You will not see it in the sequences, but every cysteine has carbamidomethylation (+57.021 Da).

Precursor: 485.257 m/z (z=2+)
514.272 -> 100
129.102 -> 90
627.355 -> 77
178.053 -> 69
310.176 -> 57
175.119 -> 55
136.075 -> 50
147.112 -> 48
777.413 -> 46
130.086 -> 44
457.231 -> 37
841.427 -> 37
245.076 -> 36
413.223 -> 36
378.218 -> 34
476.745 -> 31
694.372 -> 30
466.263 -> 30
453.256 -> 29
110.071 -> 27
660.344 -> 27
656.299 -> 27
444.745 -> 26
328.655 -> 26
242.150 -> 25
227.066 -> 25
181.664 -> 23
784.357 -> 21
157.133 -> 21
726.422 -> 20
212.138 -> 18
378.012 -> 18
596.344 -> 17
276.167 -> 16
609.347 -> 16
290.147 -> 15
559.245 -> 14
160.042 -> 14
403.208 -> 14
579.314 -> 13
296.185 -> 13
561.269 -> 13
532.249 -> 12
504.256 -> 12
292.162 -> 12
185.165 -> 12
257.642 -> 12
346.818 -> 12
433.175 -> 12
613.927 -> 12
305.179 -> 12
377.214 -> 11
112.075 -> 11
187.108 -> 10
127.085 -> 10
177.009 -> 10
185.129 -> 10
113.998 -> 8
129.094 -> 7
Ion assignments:
  147.112 y1 +K
  310.176 y2 +Y
  466.263 y4 +GV
  694.372 y6 +ID
  841.427 y7 +M(+15.99)
  504.256 b4
  561.269 b5 +G
  660.344 b6 +V
  129.102 y1-H2O
  130.086 y1-NH3
  777.413 y7-CH4SO
  212.138 b2-CH4SO
  596.344 b6-CH4SO
  453.256 p-CH4SO++
  476.745 p-NH3++
  433.175 internal M(+15.99)IDG
  136.075 immonium Y
Possible sequences:
#1 KM(+15.99)IDGVYK (confidence 99%)
Modifications: oxidation on M2 | Monoisotopic mass: 968.5001 Da | Intensity explained: 38% | Source protein: ESX-1 secretion-associated protein EspE (espE, P9WJD3) | Measured neutral mass: 968.499 Da | Order not shown by the fragments: I3-D4
Further peaks fit a co-eluting peptide: LAGAPPGDDR/2 at m/z 484.74, with y1 175.119, b2 185.129, b3 242.150, y2 290.147, y5 559.245, y6 656.299, y8 784.357

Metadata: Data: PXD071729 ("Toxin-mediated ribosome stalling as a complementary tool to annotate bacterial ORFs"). Sampled organism(s): Mycobacterium tuberculosis H37Rv. Cultures induced with anhydrotetracycline 36 h, labelled with azidohomoalanine 12 h; newly synthesized proteins captured on alkyne click-chemistry resin, on-column trypsin digestion; label-free LC-MS/MS on Orbitrap Eclipse. Proteolytic enzyme: trypsin. Instrument used: Orbitrap Eclipse.